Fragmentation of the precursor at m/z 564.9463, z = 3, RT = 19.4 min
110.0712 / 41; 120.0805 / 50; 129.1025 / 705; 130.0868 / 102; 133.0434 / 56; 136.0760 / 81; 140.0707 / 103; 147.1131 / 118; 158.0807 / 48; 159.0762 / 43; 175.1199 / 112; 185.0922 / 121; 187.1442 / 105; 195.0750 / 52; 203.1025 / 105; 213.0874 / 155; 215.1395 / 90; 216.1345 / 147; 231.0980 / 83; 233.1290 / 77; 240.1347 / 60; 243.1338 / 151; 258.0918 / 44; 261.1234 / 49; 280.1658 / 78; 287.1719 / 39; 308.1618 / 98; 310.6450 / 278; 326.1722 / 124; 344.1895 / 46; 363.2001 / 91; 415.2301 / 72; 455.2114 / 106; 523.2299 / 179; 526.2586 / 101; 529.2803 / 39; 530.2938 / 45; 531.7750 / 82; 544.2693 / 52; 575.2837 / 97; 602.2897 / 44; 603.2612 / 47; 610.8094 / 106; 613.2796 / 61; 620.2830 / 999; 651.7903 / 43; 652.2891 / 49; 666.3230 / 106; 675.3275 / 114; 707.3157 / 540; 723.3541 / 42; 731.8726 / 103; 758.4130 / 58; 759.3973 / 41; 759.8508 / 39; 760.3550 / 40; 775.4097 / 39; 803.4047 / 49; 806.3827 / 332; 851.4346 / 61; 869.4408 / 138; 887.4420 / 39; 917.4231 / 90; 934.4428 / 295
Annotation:
  620.2830 y5
  707.3157 y6
  806.3827 y7
  934.4428 y8
  310.6450 y5++
  523.2299 y4
  213.0874 b2-H2O
  243.1338 internal LE
  216.1345 internal SK
  869.4408 b8-H2O
  326.1722 b3-H2O
  185.0922 internal SP
  675.3275 y12++
  175.1199 y1
  455.2114 b4-H2O
  666.3230 y12-H2O++
  610.8094 y11++
  187.1442 internal TL-CO
  203.1025 a2
  731.8726 y13++
  526.2586 b5-H2O
  575.2837 y10++
  363.2001 y3
  215.1395 internal TL
  917.4231 y8-NH3
  231.0980 b2
  531.7750 y9++
  415.2301 internal ASKQ
  613.2796 b6-H2O
  133.0434 C(cam) immonium
  544.2693 b5
  603.2612 y5-NH3
  258.0918 internal PC(+57.02)
  602.2897 y11-NH3++
  159.0762 internal AS
  723.3541 y13-NH3++
  759.3973 b7
  760.3550 b14++ 13C
  759.8508 b14++
  287.1719 internal ASK
  887.4420 b8
Peptide matches:
1. ETLEASKQVSPC(+57.02)STR - high
Modifications: carbamidomethylation on C12
Molecular formula: C68H117N21O27S
Calculated monoisotopic mass: 1691.8148 Da
Error: +1.3 ppm
Intensity explained: 73%
Cleavages seen: 12 of 14
Neutral mass: 1691.817 Da

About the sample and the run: Recorded for this sample: run type: standard. Fragmentation was done with HCD. Origin: chemical peptide synthesis.